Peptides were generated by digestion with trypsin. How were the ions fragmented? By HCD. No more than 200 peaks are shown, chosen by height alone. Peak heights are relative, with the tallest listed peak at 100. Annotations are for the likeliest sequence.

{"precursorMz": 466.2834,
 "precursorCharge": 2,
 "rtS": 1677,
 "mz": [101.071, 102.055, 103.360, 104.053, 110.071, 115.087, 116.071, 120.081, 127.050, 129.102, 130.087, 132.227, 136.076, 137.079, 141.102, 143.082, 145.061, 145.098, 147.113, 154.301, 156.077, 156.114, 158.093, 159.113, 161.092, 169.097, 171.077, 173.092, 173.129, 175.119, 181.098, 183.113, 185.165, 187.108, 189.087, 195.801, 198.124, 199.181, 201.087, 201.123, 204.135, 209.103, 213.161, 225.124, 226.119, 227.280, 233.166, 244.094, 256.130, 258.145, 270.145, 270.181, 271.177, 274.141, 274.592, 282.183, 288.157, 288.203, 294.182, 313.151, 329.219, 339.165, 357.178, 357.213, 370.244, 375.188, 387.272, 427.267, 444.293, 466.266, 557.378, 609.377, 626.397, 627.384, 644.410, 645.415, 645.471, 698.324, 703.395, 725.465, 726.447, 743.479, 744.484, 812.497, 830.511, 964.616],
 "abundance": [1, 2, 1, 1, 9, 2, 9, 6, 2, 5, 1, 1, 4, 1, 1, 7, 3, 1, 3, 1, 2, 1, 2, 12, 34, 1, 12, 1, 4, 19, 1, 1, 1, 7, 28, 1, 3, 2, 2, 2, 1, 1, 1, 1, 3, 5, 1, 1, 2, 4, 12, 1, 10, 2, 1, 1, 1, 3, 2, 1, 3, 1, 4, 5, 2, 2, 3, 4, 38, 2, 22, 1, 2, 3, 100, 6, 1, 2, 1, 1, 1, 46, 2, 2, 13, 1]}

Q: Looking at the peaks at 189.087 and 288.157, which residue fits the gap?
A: Taking the difference yields 99.070, in agreement with valine (V), residue mass 99.068.

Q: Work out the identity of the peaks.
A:
y1 175.119
y2 288.203
y3 387.272
y4 444.293
y5 557.378
y6 644.410
y7 743.479
y8 830.511
b2 189.087
b3 288.157
b4 375.188
y1-NH3 158.093
y2-NH3 271.177
y3-NH3 370.244
y4-NH3 427.267
y6-H2O 626.397
y6-NH3 627.384
y7-H2O 725.465
y7-NH3 726.447
y8-H2O 812.497
b2-H2O 171.077
b3-H2O 270.145
b4-H2O 357.178
a2 161.092
int SV-CO 159.113
int SV-H2O 169.097
int SL-CO 173.129
int SL-H2O 183.113
int VI-CO 185.165
int SV 187.108
int SL 201.123
int VI 213.161
int SVS-H2O 256.130
int SLG 258.145
int LGV 270.181
int SVS 274.141
int VSLG 357.213
y6 13C 645.415
y7 13C 744.484

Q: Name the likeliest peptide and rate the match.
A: TSVSLGVIR
Chance of being right: 99%

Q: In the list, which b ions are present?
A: b2, b3 and b4.

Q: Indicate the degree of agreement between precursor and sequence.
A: The theoretical value, m/z 466.2822, yields a relative error of +2.6 ppm.